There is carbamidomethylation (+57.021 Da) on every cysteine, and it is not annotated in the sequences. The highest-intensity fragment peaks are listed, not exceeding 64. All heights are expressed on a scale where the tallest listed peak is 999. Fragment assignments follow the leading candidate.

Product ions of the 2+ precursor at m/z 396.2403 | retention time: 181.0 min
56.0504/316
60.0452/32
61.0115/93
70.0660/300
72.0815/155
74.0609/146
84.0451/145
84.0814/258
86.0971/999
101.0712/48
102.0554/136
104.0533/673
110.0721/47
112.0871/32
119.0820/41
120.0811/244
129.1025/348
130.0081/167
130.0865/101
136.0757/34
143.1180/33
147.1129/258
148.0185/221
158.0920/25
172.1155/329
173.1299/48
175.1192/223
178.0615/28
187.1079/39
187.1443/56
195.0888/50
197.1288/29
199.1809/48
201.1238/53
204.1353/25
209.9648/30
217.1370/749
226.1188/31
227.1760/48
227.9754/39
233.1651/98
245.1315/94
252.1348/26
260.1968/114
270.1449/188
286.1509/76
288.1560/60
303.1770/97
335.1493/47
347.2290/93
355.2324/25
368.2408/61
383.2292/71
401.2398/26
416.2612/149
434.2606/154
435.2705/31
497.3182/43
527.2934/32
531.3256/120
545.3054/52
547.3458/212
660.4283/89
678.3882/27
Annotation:
147.1129,y(1) +K
260.1968,y(2) +I
347.2290,y(3) +S
434.2606,y(4) +S
547.3458,y(5) +L
660.4283,y(6) +L
245.1315,b(2) +ML
129.1025,y(1)-18
130.0865,y(1)-17
217.1370,a(2)
173.1299,int(LS-28)
199.1809,int(LL-28)
201.1238,int(LS)
227.1760,int(LL)
270.1449,int(LSS-18)
288.1560,int(LSS)
401.2398,int(LLSS)
60.0452,imm S
84.0814,imm K-17
86.0971,imm L/I
104.0533,imm M
Candidates, best first:
1) MLLSSIK (prob. 0.99)
Mods: none | Formula: C35H66N8O10S | Error: +4.8 ppm | Share of listed intensity explained: 54% | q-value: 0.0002 | Neutral mass: 790.466 Da | Residues whose order the peaks leave open: none

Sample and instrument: Species: Felis catus. Experimental condition: material: brain tissue; health: healthy. Proteins were proteolysed with trypsin. Acquisition: HCD on Q Exactive HF.